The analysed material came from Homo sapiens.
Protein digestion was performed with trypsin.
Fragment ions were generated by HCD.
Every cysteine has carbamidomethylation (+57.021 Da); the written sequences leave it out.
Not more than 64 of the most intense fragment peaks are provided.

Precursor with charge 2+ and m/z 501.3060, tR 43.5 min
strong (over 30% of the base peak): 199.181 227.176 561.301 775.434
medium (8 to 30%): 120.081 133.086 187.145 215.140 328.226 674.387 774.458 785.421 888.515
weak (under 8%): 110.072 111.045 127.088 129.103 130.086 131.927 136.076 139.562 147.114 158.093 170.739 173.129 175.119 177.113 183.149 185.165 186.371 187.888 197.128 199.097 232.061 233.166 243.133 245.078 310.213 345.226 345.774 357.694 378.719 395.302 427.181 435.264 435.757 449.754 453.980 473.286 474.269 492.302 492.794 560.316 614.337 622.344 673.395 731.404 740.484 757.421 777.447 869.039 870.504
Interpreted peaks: {"y1 +R": 175.119, "y3 +IG": 345.226, "y4 +Q[+0.9840]": 474.269, "y5 +S": 561.301, "y6 +L": 674.387, "y7 +T": 775.434, "y8 +L": 888.515, "b2 +IL": 227.176, "b3 +T": 328.226, "y1-17": 158.093, "y7-18": 757.421, "y8-18": 870.504, "y8-18^2+": 435.757, "b3-18": 310.213, "a2": 199.181, "prec-18^2+": 492.302, "prec-17^2+": 492.794, "internal LT-28": 187.145, "internal LT-18": 197.128, "internal LT": 215.140, "internal Q[+0.9840]I": 243.133}
Leading candidate: ILTLSQ[+0.9840]IGR (0.99)
Modified residues: deamidation on Q6
Chemical formula: C44H80N12O14
Theoretical neutral mass: 1000.5917 Da
Error: +5.7 ppm
Bonds covered: 7 of 8
Protein: 26S proteasome non-ATPase regulatory subunit 5 (PSMD5, Q16401)
Species: Homo sapiens
Precursor neutral mass: 1000.597 Da
Stretches of unproven order: I7-G8